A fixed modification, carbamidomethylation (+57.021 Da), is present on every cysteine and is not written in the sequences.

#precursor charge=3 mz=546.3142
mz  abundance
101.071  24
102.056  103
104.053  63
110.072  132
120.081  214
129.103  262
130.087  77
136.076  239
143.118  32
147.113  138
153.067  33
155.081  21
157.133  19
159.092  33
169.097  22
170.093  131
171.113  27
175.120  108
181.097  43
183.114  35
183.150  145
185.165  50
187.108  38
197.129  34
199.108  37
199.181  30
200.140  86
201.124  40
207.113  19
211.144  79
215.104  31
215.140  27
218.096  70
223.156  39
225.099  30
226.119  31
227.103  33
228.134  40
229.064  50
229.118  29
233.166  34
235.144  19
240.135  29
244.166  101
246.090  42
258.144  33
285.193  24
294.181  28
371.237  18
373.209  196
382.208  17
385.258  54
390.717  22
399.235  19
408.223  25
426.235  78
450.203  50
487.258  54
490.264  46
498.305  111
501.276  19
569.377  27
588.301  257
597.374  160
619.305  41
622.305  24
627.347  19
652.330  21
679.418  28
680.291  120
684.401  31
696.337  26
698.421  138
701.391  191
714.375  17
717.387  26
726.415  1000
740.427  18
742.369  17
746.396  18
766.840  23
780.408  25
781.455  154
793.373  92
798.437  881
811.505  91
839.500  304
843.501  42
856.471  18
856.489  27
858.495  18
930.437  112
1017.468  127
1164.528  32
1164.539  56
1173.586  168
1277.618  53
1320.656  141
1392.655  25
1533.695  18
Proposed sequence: IREVVELPLTNPEK
Confidence in the match: confident
Formula: C73H125N19O23; Monoisotopic mass: 1635.9196 Da; Precursor error: +0.7 ppm; Bond coverage: 9 of 13; From protein: Proteasome regulatory ATPase subunit 1 (Tb07.22O10.570, D6XKG7); Position in protein: 193-206; Organism: Trypanosoma brucei; Neutral mass: 1635.921 Da
Fragment assignments: y1 147.11, y3 373.21, y3^2+ 187.11, y5 588.30, y6 701.39, y7 798.44, b3 399.24, b4 498.31, b5 597.37, b6 726.42, b7 839.50, y1-H2O 129.10, y1-NH3 130.09, y2-H2O 258.14, y7-H2O^2+ 390.72, b3-NH3 382.21, a3 371.24, a5 569.38, a6 698.42, a7 811.51, int. LP-CO 183.15, int. LT-H2O 197.13, int. PE-CO 199.11, int. EV-CO 201.12, int. LP 211.14, int. LT 215.14, int. PE 227.10, int. EV 229.12, int. PLTN 426.24, int. PLTNPE 652.33, imm E 102.06

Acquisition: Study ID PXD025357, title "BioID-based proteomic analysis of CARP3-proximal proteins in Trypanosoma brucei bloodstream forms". Sample origin: Trypanosoma brucei. Recorded for this sample: material: cells; time: bloodstream form. Enzyme used for proteolysis: trypsin. Source instrument: Q Exactive. The peak lists were processed by MaxQuant, which moves fragments of known charge to their 1+ m/z.